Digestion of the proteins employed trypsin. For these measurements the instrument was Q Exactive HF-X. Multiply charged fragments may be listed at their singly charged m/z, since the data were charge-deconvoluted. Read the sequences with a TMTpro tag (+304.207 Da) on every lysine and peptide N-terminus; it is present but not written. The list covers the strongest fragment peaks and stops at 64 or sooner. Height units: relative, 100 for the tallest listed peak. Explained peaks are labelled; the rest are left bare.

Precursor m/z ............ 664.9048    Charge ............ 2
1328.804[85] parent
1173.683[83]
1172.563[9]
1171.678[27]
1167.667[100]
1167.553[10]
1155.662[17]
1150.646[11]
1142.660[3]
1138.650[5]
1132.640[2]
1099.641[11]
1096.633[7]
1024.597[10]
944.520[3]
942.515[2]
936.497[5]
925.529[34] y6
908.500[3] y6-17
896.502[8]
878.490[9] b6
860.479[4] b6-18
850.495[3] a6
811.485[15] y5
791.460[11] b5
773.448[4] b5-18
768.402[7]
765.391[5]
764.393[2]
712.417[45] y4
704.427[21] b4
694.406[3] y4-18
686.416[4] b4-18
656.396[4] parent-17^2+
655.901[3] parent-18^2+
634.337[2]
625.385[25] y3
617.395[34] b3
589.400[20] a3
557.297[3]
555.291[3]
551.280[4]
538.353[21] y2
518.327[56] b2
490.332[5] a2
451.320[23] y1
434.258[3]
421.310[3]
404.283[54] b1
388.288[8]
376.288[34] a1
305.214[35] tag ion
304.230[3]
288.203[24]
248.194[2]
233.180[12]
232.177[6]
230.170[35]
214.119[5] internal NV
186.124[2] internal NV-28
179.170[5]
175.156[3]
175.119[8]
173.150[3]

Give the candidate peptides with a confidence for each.
VNVSSSK [confident, 99%]

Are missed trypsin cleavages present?
Zero missed sites.

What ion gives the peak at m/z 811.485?
The peak at m/z 811.485 is assigned to y5, which represents the last 5 residues (VSSSK), charge 1+.

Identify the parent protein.
Titin (TTN, Q8WZ42), residues 26368 to 26374.